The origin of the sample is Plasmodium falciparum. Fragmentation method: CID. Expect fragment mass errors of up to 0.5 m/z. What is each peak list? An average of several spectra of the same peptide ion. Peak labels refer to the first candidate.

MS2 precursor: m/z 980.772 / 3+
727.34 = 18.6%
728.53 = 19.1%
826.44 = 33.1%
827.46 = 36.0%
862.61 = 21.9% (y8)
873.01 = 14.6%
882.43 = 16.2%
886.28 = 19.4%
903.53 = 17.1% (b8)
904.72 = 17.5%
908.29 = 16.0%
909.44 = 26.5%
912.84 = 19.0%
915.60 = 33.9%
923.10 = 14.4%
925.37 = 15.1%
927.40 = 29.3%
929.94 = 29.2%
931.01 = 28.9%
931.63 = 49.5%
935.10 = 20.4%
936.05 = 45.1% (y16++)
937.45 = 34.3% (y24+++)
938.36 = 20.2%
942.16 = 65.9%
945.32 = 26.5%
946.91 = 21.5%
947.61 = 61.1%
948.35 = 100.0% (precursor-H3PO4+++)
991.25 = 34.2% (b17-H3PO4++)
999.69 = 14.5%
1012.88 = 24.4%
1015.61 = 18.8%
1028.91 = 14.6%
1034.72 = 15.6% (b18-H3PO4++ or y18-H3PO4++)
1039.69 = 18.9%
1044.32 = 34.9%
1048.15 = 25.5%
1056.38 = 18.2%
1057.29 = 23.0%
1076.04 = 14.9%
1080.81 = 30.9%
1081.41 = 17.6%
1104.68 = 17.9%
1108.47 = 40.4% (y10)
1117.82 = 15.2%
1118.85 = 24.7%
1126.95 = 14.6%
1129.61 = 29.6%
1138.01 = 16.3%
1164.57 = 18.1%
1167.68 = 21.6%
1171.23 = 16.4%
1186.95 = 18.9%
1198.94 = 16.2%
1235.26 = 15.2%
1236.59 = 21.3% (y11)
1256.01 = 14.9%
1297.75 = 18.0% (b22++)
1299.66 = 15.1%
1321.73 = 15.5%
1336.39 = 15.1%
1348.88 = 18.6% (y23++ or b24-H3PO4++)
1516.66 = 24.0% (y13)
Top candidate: MISNDDVKS[+79.9663]QLLS[+79.9663]IQDMSEEGLLSK
Posterior probability: 65%
Next best: MIS[+79.9663]NDDVKSQLLS[+79.9663]IQDMSEEGLLSK - 20%; MIS[+79.9663]NDDVKS[+79.9663]QLLSIQDMSEEGLLSK - 5%